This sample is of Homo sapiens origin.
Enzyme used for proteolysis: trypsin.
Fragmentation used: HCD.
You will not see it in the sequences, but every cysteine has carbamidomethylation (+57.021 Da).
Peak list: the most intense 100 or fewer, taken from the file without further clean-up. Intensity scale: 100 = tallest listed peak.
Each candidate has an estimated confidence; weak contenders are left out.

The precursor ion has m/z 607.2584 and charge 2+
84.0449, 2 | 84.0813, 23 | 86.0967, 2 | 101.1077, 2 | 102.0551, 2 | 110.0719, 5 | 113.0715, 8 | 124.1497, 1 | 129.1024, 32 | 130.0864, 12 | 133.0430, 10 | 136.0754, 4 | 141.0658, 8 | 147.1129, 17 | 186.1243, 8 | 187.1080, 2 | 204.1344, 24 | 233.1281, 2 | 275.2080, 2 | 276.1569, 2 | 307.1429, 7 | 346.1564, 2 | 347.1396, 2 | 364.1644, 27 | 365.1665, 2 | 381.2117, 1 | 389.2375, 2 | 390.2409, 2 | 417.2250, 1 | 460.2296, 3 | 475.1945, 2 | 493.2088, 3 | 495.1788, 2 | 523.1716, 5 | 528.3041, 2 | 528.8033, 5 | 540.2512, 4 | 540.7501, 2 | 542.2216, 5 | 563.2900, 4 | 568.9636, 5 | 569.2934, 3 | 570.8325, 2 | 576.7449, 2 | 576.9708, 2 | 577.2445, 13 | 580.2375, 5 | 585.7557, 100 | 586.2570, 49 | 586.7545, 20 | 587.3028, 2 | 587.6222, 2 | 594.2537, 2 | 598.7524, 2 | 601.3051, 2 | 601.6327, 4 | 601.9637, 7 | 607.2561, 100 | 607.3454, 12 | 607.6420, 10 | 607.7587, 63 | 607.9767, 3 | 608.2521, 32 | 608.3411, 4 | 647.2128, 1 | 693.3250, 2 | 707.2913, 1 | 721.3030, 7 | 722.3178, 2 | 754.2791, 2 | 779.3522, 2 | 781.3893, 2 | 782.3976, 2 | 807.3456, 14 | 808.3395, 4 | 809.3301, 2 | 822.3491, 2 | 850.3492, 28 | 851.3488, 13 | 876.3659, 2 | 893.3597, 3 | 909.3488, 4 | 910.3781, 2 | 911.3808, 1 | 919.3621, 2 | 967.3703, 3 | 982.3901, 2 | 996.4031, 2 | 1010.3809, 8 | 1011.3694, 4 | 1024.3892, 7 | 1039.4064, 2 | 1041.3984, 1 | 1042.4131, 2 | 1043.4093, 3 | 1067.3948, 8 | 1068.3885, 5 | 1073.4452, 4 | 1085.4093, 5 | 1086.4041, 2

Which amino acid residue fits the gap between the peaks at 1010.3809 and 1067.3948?
gap=57.0139; residue=glycine (G); residue mass=57.0215

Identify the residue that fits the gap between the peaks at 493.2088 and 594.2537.
The residue mass of threonine (T) is 101.0477, which matches the gap of 101.0449.

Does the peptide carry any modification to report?
Reportable modification: yes; carbamylation on the N-terminus.

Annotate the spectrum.
m/z 147.1129: y1 +K
m/z 204.1344: y2 +G
m/z 364.1644: y3 +C
m/z 493.2088: y4 +E
m/z 594.2537: y5 +T
m/z 754.2791: y6 +C
m/z 910.3781: y7 +R
m/z 1073.4452: y8 +Y
m/z 141.0658: b1 +(carb)-P
m/z 460.2296: b3 +YR
m/z 721.3030: b5 +CT
m/z 850.3492: b6 +E
m/z 1010.3809: b7 +C
m/z 1067.3948: b8 +G
m/z 129.1024: y1-H2O
m/z 130.0864: y1-NH3
m/z 186.1243: y2-H2O
m/z 187.1080: y2-NH3
m/z 346.1564: y3-H2O
m/z 347.1396: y3-NH3
m/z 475.1945: y4-H2O
m/z 893.3597: y7-NH3
m/z 113.0715: a1
m/z 822.3491: a6
m/z 982.3901: a7
m/z 1039.4064: a8
m/z 598.7524: prec-NH3++
m/z 607.2561: prec++
m/z 84.0449: immonium E-H2O
m/z 84.0813: immonium K-NH3
m/z 101.1077: immonium K
m/z 102.0551: immonium E
m/z 133.0430: immonium C(cam)
m/z 136.0754: immonium Y
m/z 365.1665: y3 isotope
m/z 607.7587: prec++ isotope
m/z 851.3488: b6 isotope
m/z 911.3808: y7 isotope

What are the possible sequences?
(carb)-PYRCTECGK
Confidence: 0.99
Other contenders: n/a

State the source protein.
Zinc finger protein 160 (ZNF160, Q9HCG1), residues 760 to 768 (other genes whose proteins hold it: 1).